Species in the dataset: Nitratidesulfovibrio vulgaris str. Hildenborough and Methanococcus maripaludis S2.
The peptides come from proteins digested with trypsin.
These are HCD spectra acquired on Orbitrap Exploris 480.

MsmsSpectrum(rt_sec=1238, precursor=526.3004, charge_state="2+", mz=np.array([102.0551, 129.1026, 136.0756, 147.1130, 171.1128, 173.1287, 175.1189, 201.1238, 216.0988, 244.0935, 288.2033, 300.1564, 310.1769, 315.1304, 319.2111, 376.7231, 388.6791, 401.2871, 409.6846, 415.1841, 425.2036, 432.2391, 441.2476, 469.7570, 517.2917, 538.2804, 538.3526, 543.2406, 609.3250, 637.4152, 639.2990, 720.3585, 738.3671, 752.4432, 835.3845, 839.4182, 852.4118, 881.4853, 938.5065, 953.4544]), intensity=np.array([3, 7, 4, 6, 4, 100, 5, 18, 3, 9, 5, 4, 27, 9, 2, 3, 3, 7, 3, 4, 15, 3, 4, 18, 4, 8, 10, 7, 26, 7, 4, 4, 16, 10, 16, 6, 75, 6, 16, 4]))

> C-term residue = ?
The residue is arginine (R).

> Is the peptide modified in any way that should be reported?
No modifications to list.

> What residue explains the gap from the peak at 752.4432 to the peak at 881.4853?
The gap comes to 129.0421. The residue that fits is glutamate (E), residue mass 129.0426.

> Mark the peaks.
102.0551 is immonium E, 171.1128 is b2, 175.1189 is y1, 288.2033 is y2, 300.1564 is b3, 319.2111 is y5++, 376.7231 is y6++, 401.2871 is y3, 415.1841 is b4, 432.2391 is y7-H2O++, 441.2476 is y7++, 469.7570 is y8++, 517.2917 is parent-H2O++, 637.4152 is y5, 752.4432 is y6, 881.4853 is y7, 938.5065 is y8

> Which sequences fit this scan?
LGEDVHLLR
ID confidence: 0.99
Lower-ranked matches: n/a
Likely co-fragmented peptide: SLNEALDYK (2+, m/z 526.77): 147.1130 is y1, 201.1238 is b2, 310.1769 is y2, 425.2036 is y3, 609.3250 is y5, 738.3671 is y6, 852.4118 is y7